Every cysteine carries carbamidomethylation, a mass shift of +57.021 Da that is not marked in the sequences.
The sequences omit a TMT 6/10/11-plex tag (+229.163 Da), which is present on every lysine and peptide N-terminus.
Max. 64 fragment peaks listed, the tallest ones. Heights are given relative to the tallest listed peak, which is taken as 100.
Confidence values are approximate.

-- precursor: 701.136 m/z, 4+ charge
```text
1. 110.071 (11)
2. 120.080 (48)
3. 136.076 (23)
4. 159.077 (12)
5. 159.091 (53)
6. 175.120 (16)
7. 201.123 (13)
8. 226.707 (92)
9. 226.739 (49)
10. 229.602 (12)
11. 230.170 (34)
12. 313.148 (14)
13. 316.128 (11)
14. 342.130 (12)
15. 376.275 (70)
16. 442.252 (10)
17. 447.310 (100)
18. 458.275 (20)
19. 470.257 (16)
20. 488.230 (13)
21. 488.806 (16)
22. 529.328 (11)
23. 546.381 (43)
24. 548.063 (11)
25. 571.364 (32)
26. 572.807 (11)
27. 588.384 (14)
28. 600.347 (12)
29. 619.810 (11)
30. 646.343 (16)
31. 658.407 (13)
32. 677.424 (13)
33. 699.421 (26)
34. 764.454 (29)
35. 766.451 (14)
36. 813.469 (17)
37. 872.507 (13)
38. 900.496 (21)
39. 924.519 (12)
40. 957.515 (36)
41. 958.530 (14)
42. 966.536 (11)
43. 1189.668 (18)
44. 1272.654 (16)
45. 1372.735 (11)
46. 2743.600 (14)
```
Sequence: EVLQNSGWEVIQPSAGISMVAK
ID confidence: 99%
Calculated monoisotopic mass: 2800.5199 Da; Bond coverage: 13 of 21; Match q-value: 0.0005; Observed mass: 2800.515 Da; Stretches of unproven order: E1-V2, W8-E9, V10-Q12, P13-I17
Ions assigned:
```text
1. 110.071 (11) [unassigned]
2. 120.080 (48) [unassigned]
3. 136.076 (23) [unassigned]
4. 159.077 (12) [int(SA)]
5. 159.091 (53) [W immonium]
6. 175.120 (16) [unassigned]
7. 201.123 (13) [int(IS)]
8. 226.707 (92) [unassigned]
9. 226.739 (49) [unassigned]
10. 229.602 (12) [unassigned]
11. 230.170 (34) [tag ion]
12. 313.148 (14) [int(QPS)]
13. 316.128 (11) [int(WE)]
14. 342.130 (12) [unassigned]
15. 376.275 (70) [y1+]
16. 442.252 (10) [unassigned]
17. 447.310 (100) [y2+]
18. 458.275 (20) [b2+]
19. 470.257 (16) [int(EVIQ)]
20. 488.230 (13) [unassigned]
21. 488.806 (16) [unassigned]
22. 529.328 (11) [unassigned]
23. 546.381 (43) [y3+]
24. 548.063 (11) [unassigned]
25. 571.364 (32) [b3+]
26. 572.807 (11) [unassigned]
27. 588.384 (14) [unassigned]
28. 600.347 (12) [unassigned]
29. 619.810 (11) [unassigned]
30. 646.343 (16) [unassigned]
31. 658.407 (13) [unassigned]
32. 677.424 (13) [y4+]
33. 699.421 (26) [b4+]
34. 764.454 (29) [y5+]
35. 766.451 (14) [unassigned]
36. 813.469 (17) [b5+]
37. 872.507 (13) [a6+]
38. 900.496 (21) [b6+]
39. 924.519 (12) [unassigned]
40. 957.515 (36) [b7+]
41. 958.530 (14) [b7+ isotope]
42. 966.536 (11) [unassigned]
43. 1189.668 (18) [y10+]
44. 1272.654 (16) [b9+]
45. 1372.735 (11) [unassigned]
46. 2743.600 (14) [unassigned]
```

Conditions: Biological source: Arabidopsis thaliana. Sample conditions: material: whole seedlings. Protease: trypsin. The spectra come from Q Exactive, and fragmentation was by HCD.